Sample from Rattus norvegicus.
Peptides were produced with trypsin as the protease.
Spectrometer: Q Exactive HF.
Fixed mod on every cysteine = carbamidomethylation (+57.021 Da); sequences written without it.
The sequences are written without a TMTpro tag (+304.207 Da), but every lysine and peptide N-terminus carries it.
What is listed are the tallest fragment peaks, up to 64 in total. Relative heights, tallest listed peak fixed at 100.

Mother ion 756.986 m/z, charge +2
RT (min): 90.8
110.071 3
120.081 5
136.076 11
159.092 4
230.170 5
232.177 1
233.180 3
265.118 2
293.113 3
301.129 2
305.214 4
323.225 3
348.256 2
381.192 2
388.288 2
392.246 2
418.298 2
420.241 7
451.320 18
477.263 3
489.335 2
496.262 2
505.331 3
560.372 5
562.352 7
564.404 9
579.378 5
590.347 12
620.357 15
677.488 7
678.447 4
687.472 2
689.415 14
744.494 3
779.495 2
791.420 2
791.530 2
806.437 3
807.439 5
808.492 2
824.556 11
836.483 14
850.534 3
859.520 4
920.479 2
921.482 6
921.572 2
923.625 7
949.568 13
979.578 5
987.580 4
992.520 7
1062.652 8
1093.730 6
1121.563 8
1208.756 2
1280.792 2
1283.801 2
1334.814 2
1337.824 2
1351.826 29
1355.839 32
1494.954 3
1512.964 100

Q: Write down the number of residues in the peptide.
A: It contains 8 residues.

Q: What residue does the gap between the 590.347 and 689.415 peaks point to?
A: The residue matching the gap of 99.068 is valine (V), residue mass 99.068.

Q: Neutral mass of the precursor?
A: Result 1511.957 Da; calc: (m/z − 1.00728) × 2.

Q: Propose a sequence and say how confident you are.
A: DGIVFLLK (confidence 99%)

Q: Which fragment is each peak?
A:
- y1 +K, 451.320
- y2 +L, 564.404
- y3 +L, 677.488
- y4 +F, 824.556
- y5 +V, 923.625
- y7 +GI, 1093.730
- b1 +D, 420.241
- b2 +G, 477.263
- b3 +I, 590.347
- b4 +V, 689.415
- b5 +F, 836.483
- b6 +L, 949.568
- b7 +L, 1062.652
- a1, 392.246
- a3, 562.352
- a5, 808.492
- a6, 921.572
- precursor, 1512.964
- immonium F, 120.081
- whole tag, 305.214

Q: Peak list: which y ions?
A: y1, y2, y3, y4, y5 and y7.

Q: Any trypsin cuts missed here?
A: Missed sites: 0.